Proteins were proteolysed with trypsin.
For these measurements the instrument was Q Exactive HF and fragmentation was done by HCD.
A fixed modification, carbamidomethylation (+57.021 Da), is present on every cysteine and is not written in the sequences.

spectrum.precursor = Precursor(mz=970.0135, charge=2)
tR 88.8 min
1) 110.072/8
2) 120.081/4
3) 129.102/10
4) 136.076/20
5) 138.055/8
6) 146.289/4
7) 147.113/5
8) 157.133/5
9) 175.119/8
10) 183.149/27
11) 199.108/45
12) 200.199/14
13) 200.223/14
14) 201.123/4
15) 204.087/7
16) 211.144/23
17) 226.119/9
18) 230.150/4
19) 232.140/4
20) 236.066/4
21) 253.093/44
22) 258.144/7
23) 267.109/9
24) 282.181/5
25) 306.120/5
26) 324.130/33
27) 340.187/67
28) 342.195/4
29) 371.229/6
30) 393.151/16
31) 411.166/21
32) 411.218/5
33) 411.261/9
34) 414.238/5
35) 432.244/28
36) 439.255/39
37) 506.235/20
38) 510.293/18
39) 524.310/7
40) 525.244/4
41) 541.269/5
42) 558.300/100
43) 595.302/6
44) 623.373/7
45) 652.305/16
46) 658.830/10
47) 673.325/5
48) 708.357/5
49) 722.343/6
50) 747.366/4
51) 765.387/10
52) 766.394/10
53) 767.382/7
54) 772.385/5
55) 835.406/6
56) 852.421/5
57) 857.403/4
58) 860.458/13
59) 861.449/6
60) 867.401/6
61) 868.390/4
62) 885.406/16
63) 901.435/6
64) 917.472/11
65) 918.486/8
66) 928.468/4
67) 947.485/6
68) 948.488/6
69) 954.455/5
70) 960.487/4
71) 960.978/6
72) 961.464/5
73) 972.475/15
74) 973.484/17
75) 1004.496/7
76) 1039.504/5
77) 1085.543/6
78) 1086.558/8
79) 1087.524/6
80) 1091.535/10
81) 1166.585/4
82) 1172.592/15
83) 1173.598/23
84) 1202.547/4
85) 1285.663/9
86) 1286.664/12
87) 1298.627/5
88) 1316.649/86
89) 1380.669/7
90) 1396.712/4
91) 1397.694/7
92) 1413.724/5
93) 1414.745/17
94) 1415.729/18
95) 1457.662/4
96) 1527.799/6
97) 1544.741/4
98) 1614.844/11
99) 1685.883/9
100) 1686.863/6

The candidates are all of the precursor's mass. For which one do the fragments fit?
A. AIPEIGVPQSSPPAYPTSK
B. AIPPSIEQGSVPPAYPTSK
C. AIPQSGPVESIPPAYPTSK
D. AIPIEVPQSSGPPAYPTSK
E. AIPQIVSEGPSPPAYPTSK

D
Matched ions (b and y): 10 for A, 5 for B, 6 for C, 15 for D and 7 for E.

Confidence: 99%
Fragment annotation:
- 147.113: y1
- 432.244: y4
- 595.302: y5
- 860.458: y8
- 917.472: y9
- 1004.496: y10
- 1091.535: y11
- 1316.649: y13
- 658.830: y13++
- 1415.729: y14
- 708.357: y14++
- 1544.741: y15
- 282.181: b3
- 524.310: b5
- 623.373: b6
- 129.102: y1-H2O
- 414.238: y4-H2O
- 1202.547: y12-NH3
- 1298.627: y13-H2O
- 1397.694: y14-H2O
- 918.486: b9-NH3
- 157.133: a2
- 340.187: internal PIE
- 439.255: internal PIEV
- 136.076: imm Y
Likely co-fragmented peptide: DHASIQLSIAEVDPQTGR, 2+, precursor 968.99. Ions: y1 175.119, y2 232.140, b2 253.093, b3 324.130, y5 558.300, b6 652.305, y6 673.325, b7 765.387, b8 852.421, y8 901.435, y9 972.475, y11 1172.592, y13 1413.724